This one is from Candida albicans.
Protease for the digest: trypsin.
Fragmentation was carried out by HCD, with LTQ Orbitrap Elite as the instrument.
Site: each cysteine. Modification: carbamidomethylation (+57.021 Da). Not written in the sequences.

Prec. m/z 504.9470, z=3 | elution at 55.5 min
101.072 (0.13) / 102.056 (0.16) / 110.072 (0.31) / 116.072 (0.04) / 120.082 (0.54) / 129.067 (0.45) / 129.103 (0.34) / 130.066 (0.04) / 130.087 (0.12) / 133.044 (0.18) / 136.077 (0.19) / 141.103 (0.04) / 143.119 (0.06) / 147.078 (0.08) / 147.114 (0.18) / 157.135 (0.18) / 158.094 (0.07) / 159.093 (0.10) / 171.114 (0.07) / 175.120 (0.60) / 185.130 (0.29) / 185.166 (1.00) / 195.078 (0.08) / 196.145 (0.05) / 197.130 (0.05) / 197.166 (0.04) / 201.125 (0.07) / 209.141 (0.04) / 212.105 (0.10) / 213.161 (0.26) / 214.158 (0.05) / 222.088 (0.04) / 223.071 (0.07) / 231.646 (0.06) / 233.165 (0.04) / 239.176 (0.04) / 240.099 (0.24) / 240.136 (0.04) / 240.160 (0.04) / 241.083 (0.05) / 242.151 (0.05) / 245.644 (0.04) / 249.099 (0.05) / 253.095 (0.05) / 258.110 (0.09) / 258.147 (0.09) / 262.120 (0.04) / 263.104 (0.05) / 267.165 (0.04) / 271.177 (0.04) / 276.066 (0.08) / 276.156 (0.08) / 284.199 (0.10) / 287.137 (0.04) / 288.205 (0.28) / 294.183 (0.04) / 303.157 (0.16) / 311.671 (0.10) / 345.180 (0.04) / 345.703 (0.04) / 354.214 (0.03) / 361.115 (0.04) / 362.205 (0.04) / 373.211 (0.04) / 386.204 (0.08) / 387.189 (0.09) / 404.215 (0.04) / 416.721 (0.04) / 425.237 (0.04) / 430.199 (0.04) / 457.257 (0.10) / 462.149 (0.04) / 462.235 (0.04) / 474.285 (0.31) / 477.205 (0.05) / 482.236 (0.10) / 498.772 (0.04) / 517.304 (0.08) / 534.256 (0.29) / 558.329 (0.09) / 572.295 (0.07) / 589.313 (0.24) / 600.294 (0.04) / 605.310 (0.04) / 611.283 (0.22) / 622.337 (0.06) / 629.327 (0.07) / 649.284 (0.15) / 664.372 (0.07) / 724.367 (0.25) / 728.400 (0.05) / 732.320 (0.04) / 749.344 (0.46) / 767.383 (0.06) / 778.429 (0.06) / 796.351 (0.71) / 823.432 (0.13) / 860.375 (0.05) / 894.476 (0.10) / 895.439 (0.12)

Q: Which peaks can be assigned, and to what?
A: 147.114 y1+, 276.156 y2+, 404.215 y3+, 517.304 y4+, 664.372 y5+, 778.429 y6+, 572.295 y9++, 622.337 b5+, 311.671 b5++, 425.237 b7++, 498.772 b8++, 129.103 y1-H2O+, 130.087 y1-NH3+, 258.147 y2-H2O+, 130.066 y2-NH3++, 386.204 y3-H2O+, 387.189 y3-NH3+, 245.644 b4-NH3++, 605.310 b5-NH3+, 303.157 b5-NH3++, 416.721 b7-NH3++, 101.072 imm. Q, 102.056 imm. E, 110.072 imm. H, 120.082 imm. F

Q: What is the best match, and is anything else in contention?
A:
* KIQHDLNFLQEK [0.99]

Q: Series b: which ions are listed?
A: b5, b7 and b8.

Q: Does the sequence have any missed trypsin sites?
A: Missed sites: 1, after K1.

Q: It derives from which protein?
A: TATA-binding protein-associated factor (TAF14, A0A1D8PH31), residues 102 to 113.

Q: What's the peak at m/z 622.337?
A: m/z 622.337 is b5+: the first 5 residues (KIQHD), charge 1+.